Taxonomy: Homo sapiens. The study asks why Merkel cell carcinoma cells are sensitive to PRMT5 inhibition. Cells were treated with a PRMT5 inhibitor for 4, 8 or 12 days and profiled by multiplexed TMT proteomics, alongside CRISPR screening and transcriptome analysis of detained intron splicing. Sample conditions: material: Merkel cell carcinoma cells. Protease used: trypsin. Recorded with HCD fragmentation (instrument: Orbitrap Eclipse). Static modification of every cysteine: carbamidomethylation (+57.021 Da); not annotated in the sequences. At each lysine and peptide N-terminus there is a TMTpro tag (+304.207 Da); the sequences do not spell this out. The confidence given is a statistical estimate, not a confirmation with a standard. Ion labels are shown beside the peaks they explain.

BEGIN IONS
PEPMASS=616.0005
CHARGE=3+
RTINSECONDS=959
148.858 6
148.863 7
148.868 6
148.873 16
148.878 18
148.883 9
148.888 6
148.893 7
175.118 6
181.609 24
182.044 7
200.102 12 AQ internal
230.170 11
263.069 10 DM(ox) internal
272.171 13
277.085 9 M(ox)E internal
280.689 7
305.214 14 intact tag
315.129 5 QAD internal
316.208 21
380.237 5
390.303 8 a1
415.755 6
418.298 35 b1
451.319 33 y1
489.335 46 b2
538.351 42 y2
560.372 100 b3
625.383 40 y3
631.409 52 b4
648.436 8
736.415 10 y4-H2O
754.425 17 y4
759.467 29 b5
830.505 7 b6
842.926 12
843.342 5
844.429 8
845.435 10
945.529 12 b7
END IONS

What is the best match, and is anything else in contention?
{"LAAAQADM(ox)ESSK": "almost certain"}

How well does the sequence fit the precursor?
Against the calculated m/z of 616.0006, the error is -0.1 ppm.

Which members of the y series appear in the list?
y1, y2, y3 and y4.

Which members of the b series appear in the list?
b1, b2, b3, b4, b5, b6 and b7.

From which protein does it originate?
Guanylate kinase (GUK1, Q16774), residues 149 to 160.